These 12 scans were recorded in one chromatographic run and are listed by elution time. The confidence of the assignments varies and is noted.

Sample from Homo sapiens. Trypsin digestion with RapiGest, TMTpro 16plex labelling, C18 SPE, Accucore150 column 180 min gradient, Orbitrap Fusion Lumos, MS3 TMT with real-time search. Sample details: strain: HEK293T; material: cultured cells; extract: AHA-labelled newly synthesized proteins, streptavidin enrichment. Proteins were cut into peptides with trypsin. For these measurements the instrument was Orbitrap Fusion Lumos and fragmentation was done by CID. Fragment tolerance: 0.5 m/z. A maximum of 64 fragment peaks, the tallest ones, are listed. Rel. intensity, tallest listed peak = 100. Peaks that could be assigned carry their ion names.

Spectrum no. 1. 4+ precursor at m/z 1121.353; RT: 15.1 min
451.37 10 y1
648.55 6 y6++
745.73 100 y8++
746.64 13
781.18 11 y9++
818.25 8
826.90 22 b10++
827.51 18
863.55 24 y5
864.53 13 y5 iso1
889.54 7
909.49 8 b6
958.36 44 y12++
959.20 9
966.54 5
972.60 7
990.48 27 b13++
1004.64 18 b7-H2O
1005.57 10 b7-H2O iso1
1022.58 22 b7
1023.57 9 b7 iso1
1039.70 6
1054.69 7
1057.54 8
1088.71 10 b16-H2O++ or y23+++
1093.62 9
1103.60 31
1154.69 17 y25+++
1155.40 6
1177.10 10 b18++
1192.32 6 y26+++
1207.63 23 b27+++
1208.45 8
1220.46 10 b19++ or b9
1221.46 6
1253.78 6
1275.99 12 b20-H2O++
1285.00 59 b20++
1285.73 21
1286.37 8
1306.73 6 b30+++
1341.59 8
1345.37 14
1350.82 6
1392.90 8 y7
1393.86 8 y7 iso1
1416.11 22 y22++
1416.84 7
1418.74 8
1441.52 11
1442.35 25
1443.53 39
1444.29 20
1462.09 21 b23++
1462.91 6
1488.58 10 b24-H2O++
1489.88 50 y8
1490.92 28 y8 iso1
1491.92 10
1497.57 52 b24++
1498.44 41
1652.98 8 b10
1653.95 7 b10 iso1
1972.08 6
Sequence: (+304.21)-EEASTSLPTK(+304.21)PTQGASSASEPQEAPPK(+304.21)PAEDK(+304.21) 0.99

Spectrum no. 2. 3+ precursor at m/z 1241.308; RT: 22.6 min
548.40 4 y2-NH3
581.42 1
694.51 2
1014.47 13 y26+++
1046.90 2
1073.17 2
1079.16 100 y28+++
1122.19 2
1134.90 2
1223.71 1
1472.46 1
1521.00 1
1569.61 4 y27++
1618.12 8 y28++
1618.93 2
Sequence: (+42.01)-SSAAEPPPPPPPESAPSK(+304.21)PAASIASGGSNSSNK(+304.21) 0.60

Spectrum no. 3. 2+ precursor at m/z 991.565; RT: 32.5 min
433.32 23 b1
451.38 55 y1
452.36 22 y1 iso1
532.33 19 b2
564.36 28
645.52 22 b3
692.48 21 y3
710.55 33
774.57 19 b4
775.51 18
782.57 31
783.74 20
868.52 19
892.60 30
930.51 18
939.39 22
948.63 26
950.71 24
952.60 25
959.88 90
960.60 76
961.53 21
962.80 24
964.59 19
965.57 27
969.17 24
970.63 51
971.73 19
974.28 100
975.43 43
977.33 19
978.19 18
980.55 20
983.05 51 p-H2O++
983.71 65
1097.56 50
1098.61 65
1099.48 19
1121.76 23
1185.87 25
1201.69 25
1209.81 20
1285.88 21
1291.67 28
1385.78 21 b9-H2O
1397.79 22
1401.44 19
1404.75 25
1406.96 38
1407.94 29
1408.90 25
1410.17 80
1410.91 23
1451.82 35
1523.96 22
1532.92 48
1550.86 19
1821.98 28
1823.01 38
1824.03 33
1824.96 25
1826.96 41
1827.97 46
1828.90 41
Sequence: (+304.21)-QVLEMQEQLQK(+304.21) 0.90

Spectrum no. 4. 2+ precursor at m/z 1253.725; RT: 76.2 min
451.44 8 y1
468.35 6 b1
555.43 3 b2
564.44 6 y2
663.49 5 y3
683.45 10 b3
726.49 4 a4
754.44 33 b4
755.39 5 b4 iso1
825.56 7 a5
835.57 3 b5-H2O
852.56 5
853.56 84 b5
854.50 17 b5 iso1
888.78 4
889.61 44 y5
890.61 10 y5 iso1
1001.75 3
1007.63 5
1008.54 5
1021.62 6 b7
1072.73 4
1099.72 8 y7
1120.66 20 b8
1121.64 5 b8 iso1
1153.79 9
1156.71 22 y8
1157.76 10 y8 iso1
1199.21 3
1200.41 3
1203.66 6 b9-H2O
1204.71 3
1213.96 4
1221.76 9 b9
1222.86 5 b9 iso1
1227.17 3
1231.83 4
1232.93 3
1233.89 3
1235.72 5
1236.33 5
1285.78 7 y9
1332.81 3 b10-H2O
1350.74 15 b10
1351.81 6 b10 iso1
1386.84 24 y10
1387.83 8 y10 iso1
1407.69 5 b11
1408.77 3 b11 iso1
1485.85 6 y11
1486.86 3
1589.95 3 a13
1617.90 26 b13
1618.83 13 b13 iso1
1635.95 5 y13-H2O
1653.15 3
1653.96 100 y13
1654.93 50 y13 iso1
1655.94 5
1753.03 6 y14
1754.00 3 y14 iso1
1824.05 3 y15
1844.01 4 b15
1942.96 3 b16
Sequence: (+304.21)-YSQAVPAVTEGPIPEVLK(+304.21) 0.99

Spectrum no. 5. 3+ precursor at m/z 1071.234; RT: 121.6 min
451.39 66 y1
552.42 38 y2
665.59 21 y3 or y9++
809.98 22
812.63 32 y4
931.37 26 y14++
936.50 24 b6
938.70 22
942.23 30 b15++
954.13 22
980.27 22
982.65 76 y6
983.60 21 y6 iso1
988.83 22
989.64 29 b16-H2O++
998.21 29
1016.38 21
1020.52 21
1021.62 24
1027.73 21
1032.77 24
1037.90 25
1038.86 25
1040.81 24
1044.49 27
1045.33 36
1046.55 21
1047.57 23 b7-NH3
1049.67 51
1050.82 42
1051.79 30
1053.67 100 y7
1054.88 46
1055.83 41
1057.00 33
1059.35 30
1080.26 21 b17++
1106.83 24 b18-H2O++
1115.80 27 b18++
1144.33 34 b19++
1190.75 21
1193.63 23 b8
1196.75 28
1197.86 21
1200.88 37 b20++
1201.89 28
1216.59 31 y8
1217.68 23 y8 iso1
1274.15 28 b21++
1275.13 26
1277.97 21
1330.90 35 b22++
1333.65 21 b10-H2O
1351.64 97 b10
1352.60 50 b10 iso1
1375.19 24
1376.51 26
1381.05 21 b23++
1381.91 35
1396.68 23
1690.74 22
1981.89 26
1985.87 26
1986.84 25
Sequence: (+304.21)-TVDGMQQEGTPYTGILYAGIM(+15.99)LTK(+304.21) 0.90

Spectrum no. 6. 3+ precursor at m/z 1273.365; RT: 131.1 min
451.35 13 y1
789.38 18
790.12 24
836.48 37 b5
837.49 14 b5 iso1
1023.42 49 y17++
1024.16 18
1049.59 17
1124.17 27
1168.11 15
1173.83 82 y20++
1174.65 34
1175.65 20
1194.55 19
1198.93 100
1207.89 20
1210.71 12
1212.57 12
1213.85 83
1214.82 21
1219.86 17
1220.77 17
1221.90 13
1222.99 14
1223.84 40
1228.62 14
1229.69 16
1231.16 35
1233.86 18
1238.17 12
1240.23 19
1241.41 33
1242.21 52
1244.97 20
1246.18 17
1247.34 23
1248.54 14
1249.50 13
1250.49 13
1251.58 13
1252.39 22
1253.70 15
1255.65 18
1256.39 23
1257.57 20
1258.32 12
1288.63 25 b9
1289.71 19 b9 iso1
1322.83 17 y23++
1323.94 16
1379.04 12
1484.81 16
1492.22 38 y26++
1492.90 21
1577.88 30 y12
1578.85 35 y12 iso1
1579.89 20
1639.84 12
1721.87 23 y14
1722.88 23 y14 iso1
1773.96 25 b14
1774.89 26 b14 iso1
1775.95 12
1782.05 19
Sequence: (+304.21)-TSEDVPQINPSTSLPLIGSPPVTSSQVMLSK(+304.21) 0.90

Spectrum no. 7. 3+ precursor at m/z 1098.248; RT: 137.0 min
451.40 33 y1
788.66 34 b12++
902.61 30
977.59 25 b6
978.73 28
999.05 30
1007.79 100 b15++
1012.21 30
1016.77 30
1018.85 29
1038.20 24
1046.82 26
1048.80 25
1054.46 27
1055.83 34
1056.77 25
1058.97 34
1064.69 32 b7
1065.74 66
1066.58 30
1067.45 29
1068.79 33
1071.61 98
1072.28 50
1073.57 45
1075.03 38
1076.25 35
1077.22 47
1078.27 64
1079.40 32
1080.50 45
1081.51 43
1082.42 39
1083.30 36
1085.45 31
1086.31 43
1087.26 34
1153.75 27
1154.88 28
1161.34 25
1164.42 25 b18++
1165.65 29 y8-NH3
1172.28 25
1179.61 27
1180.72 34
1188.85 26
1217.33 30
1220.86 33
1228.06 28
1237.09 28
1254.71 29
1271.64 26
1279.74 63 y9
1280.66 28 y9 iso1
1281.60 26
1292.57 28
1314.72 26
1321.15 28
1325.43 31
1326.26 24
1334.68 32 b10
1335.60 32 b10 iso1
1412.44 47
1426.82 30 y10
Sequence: (+304.21)-LMSELVSNGVQIYQFPTDDDTIAK(+304.21) 0.90

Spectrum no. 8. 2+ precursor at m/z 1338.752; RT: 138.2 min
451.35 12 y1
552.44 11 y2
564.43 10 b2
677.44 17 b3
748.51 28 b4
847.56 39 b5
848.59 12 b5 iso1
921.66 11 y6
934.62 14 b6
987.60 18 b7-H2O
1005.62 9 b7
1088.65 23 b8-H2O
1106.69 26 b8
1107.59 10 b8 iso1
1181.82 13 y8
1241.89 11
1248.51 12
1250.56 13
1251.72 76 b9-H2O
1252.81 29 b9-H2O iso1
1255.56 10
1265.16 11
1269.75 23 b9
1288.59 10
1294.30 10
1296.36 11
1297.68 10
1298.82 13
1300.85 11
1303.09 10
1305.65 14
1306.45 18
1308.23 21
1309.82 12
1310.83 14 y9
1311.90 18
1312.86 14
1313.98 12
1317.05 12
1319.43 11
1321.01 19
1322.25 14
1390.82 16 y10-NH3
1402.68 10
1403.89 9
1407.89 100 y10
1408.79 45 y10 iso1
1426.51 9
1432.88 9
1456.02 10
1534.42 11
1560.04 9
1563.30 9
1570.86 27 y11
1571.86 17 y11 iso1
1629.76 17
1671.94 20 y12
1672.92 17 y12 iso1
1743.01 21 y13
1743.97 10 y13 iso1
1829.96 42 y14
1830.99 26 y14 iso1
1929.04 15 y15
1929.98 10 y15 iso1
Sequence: (+304.21)-QMLAVSATYPEFLANALTK(+304.21) 0.99

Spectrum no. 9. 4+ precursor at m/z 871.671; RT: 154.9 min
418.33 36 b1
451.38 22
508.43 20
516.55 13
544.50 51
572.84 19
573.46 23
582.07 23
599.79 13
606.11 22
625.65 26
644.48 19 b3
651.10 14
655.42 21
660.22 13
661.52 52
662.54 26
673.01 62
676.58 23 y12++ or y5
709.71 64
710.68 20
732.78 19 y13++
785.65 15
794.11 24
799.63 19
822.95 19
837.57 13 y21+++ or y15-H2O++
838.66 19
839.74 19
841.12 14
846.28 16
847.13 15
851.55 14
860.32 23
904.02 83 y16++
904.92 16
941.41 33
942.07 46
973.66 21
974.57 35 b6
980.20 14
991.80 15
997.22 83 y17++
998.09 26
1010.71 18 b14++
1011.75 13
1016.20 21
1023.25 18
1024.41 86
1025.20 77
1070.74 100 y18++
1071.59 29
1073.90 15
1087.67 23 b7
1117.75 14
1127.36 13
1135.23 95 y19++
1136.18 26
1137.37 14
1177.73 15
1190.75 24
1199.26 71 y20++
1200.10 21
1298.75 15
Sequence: (+304.21)-LPESENLQEFWDNLIGGVDM(+15.99)VTDDDRR 0.99

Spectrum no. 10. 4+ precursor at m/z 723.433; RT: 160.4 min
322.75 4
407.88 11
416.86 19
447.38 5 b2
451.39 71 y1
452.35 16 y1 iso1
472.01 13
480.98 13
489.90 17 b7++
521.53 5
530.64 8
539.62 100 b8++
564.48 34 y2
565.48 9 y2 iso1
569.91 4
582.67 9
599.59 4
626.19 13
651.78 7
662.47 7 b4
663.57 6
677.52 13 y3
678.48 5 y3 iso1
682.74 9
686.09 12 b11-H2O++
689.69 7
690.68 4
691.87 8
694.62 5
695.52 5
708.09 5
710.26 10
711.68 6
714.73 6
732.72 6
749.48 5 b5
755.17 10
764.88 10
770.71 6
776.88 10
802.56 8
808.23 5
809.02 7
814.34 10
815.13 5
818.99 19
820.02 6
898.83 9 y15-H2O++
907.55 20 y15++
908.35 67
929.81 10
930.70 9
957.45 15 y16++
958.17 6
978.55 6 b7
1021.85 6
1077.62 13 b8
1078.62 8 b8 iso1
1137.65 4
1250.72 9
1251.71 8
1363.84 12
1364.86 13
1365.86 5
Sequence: (+304.21)-AASQSTQVPTITEGVAAALLLLK(+304.21) 0.90

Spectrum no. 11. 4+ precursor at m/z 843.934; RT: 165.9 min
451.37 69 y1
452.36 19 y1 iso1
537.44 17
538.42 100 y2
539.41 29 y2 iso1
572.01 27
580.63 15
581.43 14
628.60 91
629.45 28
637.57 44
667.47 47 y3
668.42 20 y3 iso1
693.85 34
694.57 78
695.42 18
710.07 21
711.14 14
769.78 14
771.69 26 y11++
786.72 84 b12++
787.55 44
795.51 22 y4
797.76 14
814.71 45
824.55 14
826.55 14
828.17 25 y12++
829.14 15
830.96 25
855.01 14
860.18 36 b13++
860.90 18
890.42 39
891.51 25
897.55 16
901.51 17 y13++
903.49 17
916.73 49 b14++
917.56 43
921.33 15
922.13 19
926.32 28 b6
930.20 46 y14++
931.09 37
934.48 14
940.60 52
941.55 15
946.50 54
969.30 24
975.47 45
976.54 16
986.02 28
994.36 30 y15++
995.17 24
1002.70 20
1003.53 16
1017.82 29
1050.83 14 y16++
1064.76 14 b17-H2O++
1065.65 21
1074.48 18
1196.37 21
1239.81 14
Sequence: (+304.21)-NAADSYFSLLQGFINSLDESTQESK(+304.21) 0.90

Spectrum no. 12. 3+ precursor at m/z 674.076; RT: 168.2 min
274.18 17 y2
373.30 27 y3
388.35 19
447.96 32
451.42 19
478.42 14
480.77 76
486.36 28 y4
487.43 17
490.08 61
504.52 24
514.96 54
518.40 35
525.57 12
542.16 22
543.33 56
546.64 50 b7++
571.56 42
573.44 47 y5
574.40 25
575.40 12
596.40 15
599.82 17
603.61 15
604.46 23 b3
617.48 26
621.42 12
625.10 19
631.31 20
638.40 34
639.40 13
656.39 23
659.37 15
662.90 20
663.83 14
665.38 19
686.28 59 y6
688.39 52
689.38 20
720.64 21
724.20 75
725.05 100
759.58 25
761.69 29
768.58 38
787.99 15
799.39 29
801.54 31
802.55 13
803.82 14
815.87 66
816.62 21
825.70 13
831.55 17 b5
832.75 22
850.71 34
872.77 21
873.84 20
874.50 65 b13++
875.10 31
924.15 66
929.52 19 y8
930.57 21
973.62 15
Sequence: (+304.21)-ISVINFLDQLSLVVR 0.90